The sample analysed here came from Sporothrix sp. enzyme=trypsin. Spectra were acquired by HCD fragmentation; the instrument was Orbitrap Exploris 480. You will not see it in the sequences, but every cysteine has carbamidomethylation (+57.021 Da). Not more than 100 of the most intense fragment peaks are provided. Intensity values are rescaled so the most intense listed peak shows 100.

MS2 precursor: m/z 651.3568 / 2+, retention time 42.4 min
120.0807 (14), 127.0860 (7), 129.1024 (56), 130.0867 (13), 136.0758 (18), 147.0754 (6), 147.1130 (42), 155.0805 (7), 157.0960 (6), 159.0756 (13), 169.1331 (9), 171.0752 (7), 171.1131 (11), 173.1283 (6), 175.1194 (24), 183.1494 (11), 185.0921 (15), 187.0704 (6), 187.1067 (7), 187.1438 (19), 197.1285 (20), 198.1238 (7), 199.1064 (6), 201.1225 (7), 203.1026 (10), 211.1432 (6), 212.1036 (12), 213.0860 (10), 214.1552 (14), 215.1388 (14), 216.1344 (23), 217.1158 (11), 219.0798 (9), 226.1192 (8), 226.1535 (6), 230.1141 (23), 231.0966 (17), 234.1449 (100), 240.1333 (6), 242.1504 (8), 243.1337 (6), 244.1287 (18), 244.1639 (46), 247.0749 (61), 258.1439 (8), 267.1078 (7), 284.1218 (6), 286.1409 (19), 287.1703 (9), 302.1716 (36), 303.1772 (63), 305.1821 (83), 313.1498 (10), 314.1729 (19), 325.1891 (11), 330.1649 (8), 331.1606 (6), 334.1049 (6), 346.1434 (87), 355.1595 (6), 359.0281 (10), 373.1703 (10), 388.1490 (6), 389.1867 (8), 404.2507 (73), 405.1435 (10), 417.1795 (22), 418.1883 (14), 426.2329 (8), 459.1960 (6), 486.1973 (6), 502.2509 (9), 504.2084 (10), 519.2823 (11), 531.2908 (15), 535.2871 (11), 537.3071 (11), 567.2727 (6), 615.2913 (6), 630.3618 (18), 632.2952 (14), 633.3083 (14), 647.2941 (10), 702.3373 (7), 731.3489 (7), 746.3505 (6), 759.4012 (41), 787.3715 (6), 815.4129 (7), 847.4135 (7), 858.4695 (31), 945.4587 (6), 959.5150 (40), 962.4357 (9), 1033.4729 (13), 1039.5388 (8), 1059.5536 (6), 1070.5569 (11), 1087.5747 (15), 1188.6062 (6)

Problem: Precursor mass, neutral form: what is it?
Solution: Evaluating 2 × (m/z − 1.00728) gives 1300.699 Da.

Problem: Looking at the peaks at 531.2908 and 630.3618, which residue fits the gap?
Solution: Taking the difference yields 99.0710, in agreement with valine (V), residue mass 99.0684.

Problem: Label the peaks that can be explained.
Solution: y1 +R = 175.1194, y2 +Q = 303.1772, y4 +ID = 531.2908, y5 +V = 630.3618, y6 +E = 759.4012, y7 +V = 858.4695, y8 +T = 959.5150, y9 +Q = 1087.5747, b2 +IT = 215.1388, y9-NH3 = 1070.5569, y9-H2O(2+) = 535.2871, b2-H2O = 197.1285, b3-H2O = 325.1891, b4-H2O = 426.2329, a2 = 187.1438, internal-TQT-H2O = 313.1498, internal-TVE = 330.1649, internal-TQT = 331.1606

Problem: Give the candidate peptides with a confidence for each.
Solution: ITQTVEVIDQR (prob. 99%)

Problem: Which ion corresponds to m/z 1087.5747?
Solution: The m/z 1087.5747 peak is y9, meaning the last 9 residues (QTVEVIDQR), charge 1+.